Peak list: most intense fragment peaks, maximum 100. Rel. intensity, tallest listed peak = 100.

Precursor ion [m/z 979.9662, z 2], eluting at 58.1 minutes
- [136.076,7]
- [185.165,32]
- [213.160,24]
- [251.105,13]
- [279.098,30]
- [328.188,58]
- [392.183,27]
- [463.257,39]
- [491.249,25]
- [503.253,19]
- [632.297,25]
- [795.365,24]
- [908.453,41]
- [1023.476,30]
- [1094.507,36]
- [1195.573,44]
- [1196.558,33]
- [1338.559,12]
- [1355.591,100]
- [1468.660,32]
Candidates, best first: {"LVDYIC(+57.02)TADLYEAQER": "99%"}
Mods: carbamidomethylation on C6
Molecular formula: C85H131N21O30S
Monoisotopic mass: 1957.9091 Da
Error: +4.4 ppm
Share of listed intensity explained: 95%
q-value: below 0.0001
Protein match: NarJ, respiratory nitrate reductase, delta subunit (narJ, Q577B2)
Stretches of unproven order: L1-V2, A13-R16
Peak assignments: 503.25 = y4, 632.30 = y5, 795.37 = y6, 908.45 = y7, 1023.48 = y8, 1094.51 = y9, 1195.57 = y10, 1355.59 = y11, 1468.66 = y12, 213.16 = b2, 328.19 = b3, 491.25 = b4, 1338.56 = y11-NH3, 185.17 = a2, 463.26 = a4, 251.11 = DY-CO internal, 279.10 = DY internal, 392.18 = DYI internal, 136.08 = imm Y

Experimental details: Sample origin: Brucella abortus. Sample conditions: strain: 104-M; material: cells. Peptides were produced with trypsin as the protease. The measurements were made on Q Exactive.